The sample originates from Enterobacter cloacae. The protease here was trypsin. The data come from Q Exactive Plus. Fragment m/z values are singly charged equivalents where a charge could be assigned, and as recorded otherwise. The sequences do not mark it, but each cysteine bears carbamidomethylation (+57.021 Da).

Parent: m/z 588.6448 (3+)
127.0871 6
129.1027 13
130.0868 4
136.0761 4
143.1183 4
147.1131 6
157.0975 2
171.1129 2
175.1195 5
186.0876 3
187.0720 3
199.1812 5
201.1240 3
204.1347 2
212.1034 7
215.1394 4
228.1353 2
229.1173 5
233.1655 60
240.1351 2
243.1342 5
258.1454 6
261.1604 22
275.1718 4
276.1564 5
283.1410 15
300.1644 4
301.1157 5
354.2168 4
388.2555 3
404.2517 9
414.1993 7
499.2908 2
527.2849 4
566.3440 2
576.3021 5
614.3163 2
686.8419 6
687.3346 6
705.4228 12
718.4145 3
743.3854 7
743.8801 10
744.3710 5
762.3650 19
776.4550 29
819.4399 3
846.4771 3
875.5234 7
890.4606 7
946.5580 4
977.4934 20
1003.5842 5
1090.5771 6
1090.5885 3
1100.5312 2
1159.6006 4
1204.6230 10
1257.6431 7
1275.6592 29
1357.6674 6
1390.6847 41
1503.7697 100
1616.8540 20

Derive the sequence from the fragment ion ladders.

Charge 3+ and m/z 588.6448 put the neutral mass of the precursor at 1762.913 Da.

y ions read from the C-terminal end; the starting point is water plus a proton (19.018):
y1 147.1131: +128.0953 = K
y2 276.1564: +129.0433 = E
y3 404.2517: +128.0953 = K
y5 576.3021: +172.0504 = a gap that fits D + G (order open)
y(n) 762.3650: +186.0629 = a gap that fits W, or A + D, or E + G (order open)
y(n) 890.4606: +128.0956 = K
y(n) 977.4934: +87.0328 = S
y(n) 1090.5771: +113.0837 = L/I
y(n) 1204.6230: +114.0459 = N
y(n) 1275.6592: +71.0362 = A
y(n) 1390.6847: +115.0255 = D
y(n) 1503.7697: +113.0850 = L/I
y(n) 1616.8540: +113.0843 = L/I
Step from the last y ion to MH+: 147.07 = F

Partial sequence: FLLDANLSK[186.0629][172.0504]KEK. L stands for leucine or isoleucine, which have the same mass.

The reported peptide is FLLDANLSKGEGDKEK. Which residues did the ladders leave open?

Gap 186.0629 -> GE (186.064)
Gap 172.0504 -> GD (172.048)
The whole peptide comes to 1762.910 Da, against 1762.913 measured.

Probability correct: 99%
Fragment annotation: 147.11: y1; 276.16: y2; 404.25: y3; 576.30: y5; 762.37: y7; 890.46: y8; 977.49: y9; 1090.58: y10; 1204.62: y11; 1275.66: y12; 1390.68: y13; 1503.77: y14; 1616.85: y15; 261.16: b2; 129.10: y1-H2O; 130.09: y1-NH3; 258.15: y2-H2O; 687.33: y6-H2O; 1257.64: y12-H2O; 686.84: y13-H2O++; 743.39: y14-H2O++; 743.88: y14-NH3++; 233.17: a2; 186.09: int(AN); 187.07: int(DA); 201.12: int(LS); 228.14: int(NL); 229.12: int(LD); 301.12: int(DAN); 414.20: int(LDAN); 744.37: y14-NH3++ 13C